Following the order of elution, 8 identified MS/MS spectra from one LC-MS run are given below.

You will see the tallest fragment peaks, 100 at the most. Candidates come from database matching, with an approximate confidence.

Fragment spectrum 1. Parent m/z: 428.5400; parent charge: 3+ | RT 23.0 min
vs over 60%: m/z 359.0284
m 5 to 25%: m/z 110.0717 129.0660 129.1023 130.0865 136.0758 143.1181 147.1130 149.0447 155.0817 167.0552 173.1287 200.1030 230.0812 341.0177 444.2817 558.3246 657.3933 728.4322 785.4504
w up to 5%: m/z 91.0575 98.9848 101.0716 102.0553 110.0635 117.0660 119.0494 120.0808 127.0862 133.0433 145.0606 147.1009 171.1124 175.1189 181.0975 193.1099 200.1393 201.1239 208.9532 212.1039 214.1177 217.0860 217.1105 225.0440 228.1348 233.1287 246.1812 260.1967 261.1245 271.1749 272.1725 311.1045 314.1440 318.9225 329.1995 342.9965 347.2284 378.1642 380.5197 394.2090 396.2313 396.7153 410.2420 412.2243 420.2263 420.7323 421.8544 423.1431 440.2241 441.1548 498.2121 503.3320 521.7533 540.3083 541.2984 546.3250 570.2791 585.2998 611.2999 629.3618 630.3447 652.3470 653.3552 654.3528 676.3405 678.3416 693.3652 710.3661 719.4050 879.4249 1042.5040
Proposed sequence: SGPYC(+57.02)SESIRK - 90%
Bond coverage: 6 of 10
Interpreted peaks: E immonium (102.0553), a2 (117.0660), y1-H2O (129.1023), y1-NH3 (130.0865), C(cam) immonium (133.0433), Y immonium (136.0758), b2 (145.0606), y1 (147.1130), y3-NH3(2+) (200.1393), a3 (214.1177), y9(3+) (380.5197), y7(2+) (440.2241), y4 (503.3320), y8(2+) (521.7533), y9(2+) (570.2791), y6 (719.4050), y7 (879.4249), y8 (1042.5040)

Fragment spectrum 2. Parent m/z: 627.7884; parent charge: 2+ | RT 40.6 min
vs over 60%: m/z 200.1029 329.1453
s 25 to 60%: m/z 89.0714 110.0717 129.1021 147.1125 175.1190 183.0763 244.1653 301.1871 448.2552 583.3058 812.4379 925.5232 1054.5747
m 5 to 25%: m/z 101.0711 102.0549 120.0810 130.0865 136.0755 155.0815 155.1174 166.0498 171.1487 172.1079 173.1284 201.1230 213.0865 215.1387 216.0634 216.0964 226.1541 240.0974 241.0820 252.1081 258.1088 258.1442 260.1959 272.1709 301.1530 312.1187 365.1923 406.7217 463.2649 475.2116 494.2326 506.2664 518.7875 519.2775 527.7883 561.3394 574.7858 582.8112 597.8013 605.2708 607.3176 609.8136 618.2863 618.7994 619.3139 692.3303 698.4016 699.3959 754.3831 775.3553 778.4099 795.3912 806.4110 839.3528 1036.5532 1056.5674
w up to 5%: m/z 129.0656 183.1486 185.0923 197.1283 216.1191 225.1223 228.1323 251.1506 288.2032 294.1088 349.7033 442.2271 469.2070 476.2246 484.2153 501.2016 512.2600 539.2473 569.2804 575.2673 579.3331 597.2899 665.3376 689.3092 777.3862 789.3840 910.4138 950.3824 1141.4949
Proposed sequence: LSSQM(+15.99)ADDMLK - 90%
Bond coverage: 8 of 10
Interpreted peaks: Q immonium (101.0711), y1-H2O (129.1021), y1-NH3 (130.0865), y1 (147.1125), a2 (173.1284), b2 (201.1230), y2 (260.1959), y8-H2O(2+) (475.2116), y8(2+) (484.2153), y4 (506.2664), y6 (692.3303), y7 (839.3528), y8-NH3 (950.3824), y10 (1141.4949)
Probable co-eluting peptide: AQEINHLFGPK, charge 2, m/z 627.34; its peaks: b2 (200.1029), y2 (244.1653), y3 (301.1871), b3 (329.1453), b4 (442.2271), y4 (448.2552), y5 (561.3394), y6 (698.4016), b7 (806.4110), y7 (812.4379), y8 (925.5232), y9 (1054.5747)

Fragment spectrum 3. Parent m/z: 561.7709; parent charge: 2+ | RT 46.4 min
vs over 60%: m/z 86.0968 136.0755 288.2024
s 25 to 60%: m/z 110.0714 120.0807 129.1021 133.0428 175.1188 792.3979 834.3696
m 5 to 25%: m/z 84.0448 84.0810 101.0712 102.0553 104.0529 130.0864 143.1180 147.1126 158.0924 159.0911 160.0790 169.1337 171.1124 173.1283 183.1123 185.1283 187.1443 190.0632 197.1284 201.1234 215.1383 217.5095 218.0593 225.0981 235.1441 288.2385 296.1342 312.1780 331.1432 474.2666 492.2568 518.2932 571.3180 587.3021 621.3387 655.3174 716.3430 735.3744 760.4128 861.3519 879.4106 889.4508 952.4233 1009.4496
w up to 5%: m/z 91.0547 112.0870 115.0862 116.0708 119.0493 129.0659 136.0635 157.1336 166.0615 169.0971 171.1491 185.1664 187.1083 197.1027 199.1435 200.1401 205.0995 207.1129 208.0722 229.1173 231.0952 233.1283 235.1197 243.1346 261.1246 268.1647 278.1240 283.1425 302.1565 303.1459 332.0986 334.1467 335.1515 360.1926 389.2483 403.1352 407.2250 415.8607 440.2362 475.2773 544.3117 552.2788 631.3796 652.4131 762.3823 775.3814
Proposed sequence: IGC(+57.02)GNFGELR - 99%
Bond coverage: 8 of 9
Interpreted peaks: E-H2O immonium (84.0448), L/I immonium (86.0968), E immonium (102.0553), R-NH3 immonium (112.0870), F immonium (120.0807), C(cam) immonium (133.0428), a2 (143.1180), y1-NH3 (158.0924), b2 (171.1124), y1 (175.1188), internal GC(+57.02)-CO (190.0632), internal EL-CO (215.1383), internal GC(+57.02) (218.0593), internal EL (243.1346), y2 (288.2024), a3 (303.1459), b3 (331.1432), internal C(+57.02)GN (332.0986), y4 (474.2666), y5 (621.3387), y6 (735.3744), y7 (792.3979), y8 (952.4233), y9 (1009.4496)

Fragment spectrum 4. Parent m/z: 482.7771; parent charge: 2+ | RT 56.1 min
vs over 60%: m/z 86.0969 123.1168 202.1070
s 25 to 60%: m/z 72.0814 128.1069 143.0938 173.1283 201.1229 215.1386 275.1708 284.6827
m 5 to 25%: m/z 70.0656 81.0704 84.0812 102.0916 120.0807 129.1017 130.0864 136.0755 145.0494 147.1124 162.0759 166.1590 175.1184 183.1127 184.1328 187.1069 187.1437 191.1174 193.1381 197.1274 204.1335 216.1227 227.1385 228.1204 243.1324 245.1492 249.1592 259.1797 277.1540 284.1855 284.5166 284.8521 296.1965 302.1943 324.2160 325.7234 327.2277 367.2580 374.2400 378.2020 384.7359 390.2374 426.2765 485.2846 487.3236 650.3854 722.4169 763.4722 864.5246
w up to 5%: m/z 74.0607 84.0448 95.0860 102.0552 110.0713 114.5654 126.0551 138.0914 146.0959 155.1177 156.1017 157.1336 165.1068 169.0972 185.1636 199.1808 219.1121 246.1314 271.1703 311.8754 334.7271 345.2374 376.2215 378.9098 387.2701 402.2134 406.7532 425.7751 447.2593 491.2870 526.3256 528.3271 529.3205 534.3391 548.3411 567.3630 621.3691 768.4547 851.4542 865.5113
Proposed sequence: LETSFLVR - 99%
Bond coverage: 6 of 7
Interpreted peaks: V immonium (72.0814), T immonium (74.0607), E-H2O immonium (84.0448), L/I immonium (86.0969), E immonium (102.0552), F immonium (120.0807), y1 (175.1184), a2 (215.1386), b2 (243.1324), y3 (387.2701), y4 (534.3391), y5 (621.3691), y6 (722.4169), y7 (851.4542)
Probable co-eluting peptide: VTLYIVAGK, charge 2, m/z 482.30; its peaks: y1 (147.1124), b2 (201.1229), y2 (204.1335), y3 (275.1708), y4 (374.2400), y5 (487.3236), y6 (650.3854), y7 (763.4722)

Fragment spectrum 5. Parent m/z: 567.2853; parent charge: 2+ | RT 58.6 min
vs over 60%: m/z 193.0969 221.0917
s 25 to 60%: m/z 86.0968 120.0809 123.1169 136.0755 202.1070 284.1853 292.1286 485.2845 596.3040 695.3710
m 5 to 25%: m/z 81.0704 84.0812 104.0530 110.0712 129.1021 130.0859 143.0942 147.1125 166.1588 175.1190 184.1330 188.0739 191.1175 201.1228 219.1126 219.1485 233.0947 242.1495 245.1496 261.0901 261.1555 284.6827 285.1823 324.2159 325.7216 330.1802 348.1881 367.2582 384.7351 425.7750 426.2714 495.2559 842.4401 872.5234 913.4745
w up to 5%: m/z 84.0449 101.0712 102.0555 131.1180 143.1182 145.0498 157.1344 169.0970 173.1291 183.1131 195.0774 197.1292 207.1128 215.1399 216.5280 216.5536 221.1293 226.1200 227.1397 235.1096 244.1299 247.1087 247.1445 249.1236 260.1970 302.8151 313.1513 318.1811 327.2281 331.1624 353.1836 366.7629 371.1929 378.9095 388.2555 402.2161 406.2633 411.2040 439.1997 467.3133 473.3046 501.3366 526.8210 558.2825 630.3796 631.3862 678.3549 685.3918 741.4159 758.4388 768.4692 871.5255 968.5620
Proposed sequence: GYAFVTFSNK - 99%
Bond coverage: 8 of 9
Interpreted peaks: K-NH3 immonium (84.0812), F immonium (120.0809), y1-H2O (129.1021), y1-NH3 (130.0859), Y immonium (136.0755), y1 (147.1125), internal VT-CO (173.1291), internal VT-H2O (183.1131), internal AF-CO (191.1175), a2 (193.0969), internal VT (201.1228), internal YA-CO (207.1128), internal AF (219.1126), internal FV-CO (219.1485), b2 (221.0917), internal TF-CO (221.1293), internal YA (235.1096), y2-NH3 (244.1299), internal FV (247.1445), internal TF (249.1236), y2 (261.1555), b3 (292.1286), internal AFV (318.1811), y3-H2O (330.1802), y3-NH3 (331.1624), y3 (348.1881), a4 (411.2040), b4 (439.1997), y4 (495.2559), precursor-H2O(2+) (558.2825), y5 (596.3040), y6 (695.3710), y7 (842.4401), y8 (913.4745)
Probable co-eluting peptide: MELQEIQLK, charge 2, m/z 566.31; its peaks: y2 (260.1970), b2 (261.0901), y3 (388.2555), y4 (501.3366), y5 (630.3796), y6 (758.4388), y7 (871.5255)

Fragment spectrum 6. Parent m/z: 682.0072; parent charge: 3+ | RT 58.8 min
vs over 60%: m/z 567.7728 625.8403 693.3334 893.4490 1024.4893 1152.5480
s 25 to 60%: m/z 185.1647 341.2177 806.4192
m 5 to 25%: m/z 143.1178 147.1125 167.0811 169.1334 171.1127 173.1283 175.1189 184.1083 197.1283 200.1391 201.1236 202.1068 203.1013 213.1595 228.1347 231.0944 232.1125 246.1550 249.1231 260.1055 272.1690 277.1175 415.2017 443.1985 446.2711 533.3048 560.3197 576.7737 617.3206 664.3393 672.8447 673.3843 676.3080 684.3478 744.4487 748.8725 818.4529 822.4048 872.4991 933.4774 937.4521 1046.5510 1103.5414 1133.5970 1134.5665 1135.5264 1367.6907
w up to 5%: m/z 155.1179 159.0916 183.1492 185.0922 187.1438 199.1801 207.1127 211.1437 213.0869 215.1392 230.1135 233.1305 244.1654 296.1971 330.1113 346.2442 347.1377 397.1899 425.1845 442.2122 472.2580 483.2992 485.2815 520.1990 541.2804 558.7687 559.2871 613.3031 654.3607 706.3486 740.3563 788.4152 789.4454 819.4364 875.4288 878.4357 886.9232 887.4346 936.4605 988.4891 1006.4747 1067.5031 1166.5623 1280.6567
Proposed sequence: VATEFESFSLDSTFHAKK - 90%
Bond coverage: 13 of 17
Interpreted peaks: a2 (143.1178), y1 (147.1125), b2 (171.1127), a3 (244.1654), y3 (346.2442), y4 (483.2992), y12(2+) (684.3478), y13-NH3(2+) (740.3563), y13(2+) (748.8725), y7 (818.4529), y14(2+) (822.4048), y15(2+) (886.9232), y8 (933.4774), y16(2+) (937.4521), y9 (1046.5510), y10 (1133.5970), y11 (1280.6567), y12 (1367.6907)
Probable co-eluting peptide: LVQMSIC(+57.02)SSLAR, charge 2, m/z 682.85; its peaks: y1 (175.1189), b2 (213.1595), y2 (246.1550), b3 (341.2177), y4 (446.2711), b4 (472.2580), y5 (533.3048), b5 (559.2871), y6 (693.3334), y7 (806.4192), y8 (893.4490), y9 (1024.4893), y10 (1152.5480)

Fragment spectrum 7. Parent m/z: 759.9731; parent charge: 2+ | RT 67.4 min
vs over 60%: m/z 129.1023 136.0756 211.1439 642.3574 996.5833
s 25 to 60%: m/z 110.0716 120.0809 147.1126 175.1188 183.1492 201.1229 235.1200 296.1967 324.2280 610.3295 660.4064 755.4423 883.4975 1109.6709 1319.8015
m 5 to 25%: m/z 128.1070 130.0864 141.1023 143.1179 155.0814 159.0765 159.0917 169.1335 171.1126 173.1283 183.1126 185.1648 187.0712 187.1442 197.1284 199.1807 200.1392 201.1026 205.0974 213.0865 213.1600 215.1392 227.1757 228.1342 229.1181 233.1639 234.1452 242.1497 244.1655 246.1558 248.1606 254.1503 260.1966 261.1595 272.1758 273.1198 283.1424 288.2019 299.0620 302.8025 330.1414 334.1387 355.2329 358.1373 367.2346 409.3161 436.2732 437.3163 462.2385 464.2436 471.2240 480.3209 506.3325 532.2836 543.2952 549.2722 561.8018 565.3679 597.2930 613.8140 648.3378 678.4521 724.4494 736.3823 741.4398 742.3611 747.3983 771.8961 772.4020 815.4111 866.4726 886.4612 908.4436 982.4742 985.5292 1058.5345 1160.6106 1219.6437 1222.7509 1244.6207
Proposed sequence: AKPLILQLPIGEAR - 99%
Bond coverage: 10 of 13
Interpreted peaks: y1 (175.1188), b2-NH3 (183.1126), b2 (200.1392), y2 (246.1558), internal PLI (324.2280), internal ILQ (355.2329), b5-NH3 (506.3325), internal PLILQ (565.3679), y6 (642.3574), y12(2+) (660.4064), internal PLILQL (678.4521), y13(2+) (724.4494), y7 (755.4423), y8-NH3 (866.4726), y8 (883.4975), y9 (996.5833), y10 (1109.6709), y11 (1222.7509), y12 (1319.8015)
Probable co-eluting peptide: VTIFGESAGGISVSSHVVSPMSK, charge 3, m/z 759.39; its peaks: y1 (147.1126), b2 (201.1229), y2 (234.1452), y4 (462.2385), y5 (549.2722), y6 (648.3378), y10 (1058.5345)

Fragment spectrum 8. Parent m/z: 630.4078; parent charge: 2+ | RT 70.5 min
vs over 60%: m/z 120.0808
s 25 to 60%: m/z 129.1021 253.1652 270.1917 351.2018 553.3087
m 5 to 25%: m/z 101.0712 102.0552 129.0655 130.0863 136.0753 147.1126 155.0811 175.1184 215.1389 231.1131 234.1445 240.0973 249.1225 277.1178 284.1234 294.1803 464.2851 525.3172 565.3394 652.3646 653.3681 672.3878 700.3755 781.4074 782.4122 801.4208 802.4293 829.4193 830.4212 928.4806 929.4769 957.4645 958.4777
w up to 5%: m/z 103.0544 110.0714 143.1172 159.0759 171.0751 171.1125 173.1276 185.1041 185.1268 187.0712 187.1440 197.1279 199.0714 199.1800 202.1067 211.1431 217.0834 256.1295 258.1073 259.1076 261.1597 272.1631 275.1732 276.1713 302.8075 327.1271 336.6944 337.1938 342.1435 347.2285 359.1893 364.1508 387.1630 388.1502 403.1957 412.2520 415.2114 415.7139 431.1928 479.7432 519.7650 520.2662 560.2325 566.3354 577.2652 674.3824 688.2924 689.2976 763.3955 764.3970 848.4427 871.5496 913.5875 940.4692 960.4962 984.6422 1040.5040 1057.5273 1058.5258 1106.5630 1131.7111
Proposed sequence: KFLLNLAIISK - 99%
Bond coverage: 5 of 10
Interpreted peaks: F immonium (120.0808), y1-H2O (129.1021), y1-NH3 (130.0863), y1 (147.1126), y2 (234.1445), b2 (276.1713), y3 (347.2285), b8 (913.5875), y9 (984.6422), y10 (1131.7111)
Probable co-eluting peptide: IRPGEFEQFESTIGFK, charge 3, m/z 628.99; its peaks: b2 (270.1917), y2 (294.1803), y3 (351.2018), y4 (464.2851), b5 (553.3087), y6 (652.3646), b6 (700.3755), y7 (781.4074), b7 (829.4193), y8 (928.4806)

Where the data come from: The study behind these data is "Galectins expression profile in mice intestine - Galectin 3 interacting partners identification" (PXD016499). The origin of the sample is Mus musculus. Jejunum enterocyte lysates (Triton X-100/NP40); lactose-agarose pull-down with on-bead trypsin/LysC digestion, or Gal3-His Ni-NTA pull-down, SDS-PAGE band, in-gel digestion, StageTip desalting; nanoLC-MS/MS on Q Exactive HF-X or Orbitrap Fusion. Conditions of this sample: strain: C57BL/6; material: jejunum enterocytes. The sample was digested using trypsin. How were the ions fragmented? By HCD.